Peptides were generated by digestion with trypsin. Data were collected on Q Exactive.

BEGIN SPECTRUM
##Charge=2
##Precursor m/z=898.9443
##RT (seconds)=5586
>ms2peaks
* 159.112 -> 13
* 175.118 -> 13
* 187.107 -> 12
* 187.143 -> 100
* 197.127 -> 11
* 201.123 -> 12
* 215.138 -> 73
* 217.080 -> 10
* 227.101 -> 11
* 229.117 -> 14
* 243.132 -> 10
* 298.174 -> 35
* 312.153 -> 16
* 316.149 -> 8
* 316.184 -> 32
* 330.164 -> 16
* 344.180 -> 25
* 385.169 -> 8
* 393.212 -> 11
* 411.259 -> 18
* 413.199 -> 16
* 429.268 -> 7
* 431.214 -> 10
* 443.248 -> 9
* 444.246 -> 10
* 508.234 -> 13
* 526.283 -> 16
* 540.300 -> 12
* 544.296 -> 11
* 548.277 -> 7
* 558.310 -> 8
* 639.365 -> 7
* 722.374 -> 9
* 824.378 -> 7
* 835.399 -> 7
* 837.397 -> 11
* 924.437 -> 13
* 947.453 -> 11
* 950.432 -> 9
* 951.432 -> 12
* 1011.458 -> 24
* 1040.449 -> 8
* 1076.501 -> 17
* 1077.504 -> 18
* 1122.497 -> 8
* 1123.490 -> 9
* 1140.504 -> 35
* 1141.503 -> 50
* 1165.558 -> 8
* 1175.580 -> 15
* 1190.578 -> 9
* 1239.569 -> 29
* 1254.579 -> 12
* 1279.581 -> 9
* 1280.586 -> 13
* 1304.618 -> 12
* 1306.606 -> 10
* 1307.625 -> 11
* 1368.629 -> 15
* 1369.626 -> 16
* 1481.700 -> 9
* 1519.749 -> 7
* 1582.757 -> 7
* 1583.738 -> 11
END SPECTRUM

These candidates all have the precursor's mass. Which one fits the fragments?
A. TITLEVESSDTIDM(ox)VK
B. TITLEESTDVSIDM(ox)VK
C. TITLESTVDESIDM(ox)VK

A = TITLEVESSDTIDM(ox)VK. Matching the b and y ions to the spectrum gives 15 for A, 10 for B and 11 for C.

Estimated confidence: firm, 99%
Annotation: a2 at 187.143, b2-H2O at 197.127, int(EV-CO) at 201.123, b2 at 215.138, int(ES) at 217.080, int(EV) at 229.117, int(LE) at 243.132, b3-H2O at 298.174, int(DTI-H2O) at 312.153, int(VES) at 316.149, b3 at 316.184, int(DTI) at 330.164, int(TLE) at 344.180, y3 at 393.212, b4-H2O at 411.259, b4 at 429.268, int(TLEV) at 443.248, y4 at 508.234, b5-H2O at 540.300, b5 at 558.310, b6-H2O at 639.365, y6 at 722.374, y7 at 837.397, y8 at 924.437, y9 at 1011.458, y10-CH4SO at 1076.501, y10-CH4SO iso1 at 1077.504, y10-H2O at 1122.497, y10-NH3 at 1123.490, y10 at 1140.504, y11 at 1239.569, y12-CH4SO at 1304.618, y12 at 1368.629, y12 iso1 at 1369.626, y13 at 1481.700, y14 at 1582.757